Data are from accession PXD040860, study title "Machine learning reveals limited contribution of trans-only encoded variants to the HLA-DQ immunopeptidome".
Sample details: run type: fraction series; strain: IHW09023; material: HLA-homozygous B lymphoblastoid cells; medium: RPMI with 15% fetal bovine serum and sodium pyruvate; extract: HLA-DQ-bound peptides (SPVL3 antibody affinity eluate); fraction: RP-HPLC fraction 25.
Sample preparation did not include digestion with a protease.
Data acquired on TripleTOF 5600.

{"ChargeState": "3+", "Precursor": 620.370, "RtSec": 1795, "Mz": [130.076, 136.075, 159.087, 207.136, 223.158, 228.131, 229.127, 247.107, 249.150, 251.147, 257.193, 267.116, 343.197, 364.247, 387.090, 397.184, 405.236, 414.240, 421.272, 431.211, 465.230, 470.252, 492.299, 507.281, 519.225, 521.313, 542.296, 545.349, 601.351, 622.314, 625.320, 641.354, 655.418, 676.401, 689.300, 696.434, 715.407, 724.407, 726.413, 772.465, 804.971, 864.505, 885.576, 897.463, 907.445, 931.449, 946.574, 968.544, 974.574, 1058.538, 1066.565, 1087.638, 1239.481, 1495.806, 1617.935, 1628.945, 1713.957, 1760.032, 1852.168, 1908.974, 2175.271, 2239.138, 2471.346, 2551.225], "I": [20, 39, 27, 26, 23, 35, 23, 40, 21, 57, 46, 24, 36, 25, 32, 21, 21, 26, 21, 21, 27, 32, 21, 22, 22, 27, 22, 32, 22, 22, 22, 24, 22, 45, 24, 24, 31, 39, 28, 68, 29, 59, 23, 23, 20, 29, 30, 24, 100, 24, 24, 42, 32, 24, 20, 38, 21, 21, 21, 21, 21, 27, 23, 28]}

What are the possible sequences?
- LHLKAFTYINLDKAVL | 0.99

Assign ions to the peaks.
136.075 immonium Y
207.136 y4-NH3++
223.158 a2
251.147 b2
364.247 b3
414.240 internal-DKAV
545.349 y5
601.351 b10++
715.407 b12++
772.465 y7
804.971 y14++
864.505 b15++
885.576 y8
946.574 a8
974.574 b8
1087.638 b9
1495.806 y13
1628.945 b14

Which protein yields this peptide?
Transferrin receptor protein 1 (TFRC, P02786), residues 474 to 489.

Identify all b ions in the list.
b2, b3, b8, b9, b10, b12, b14 and b15.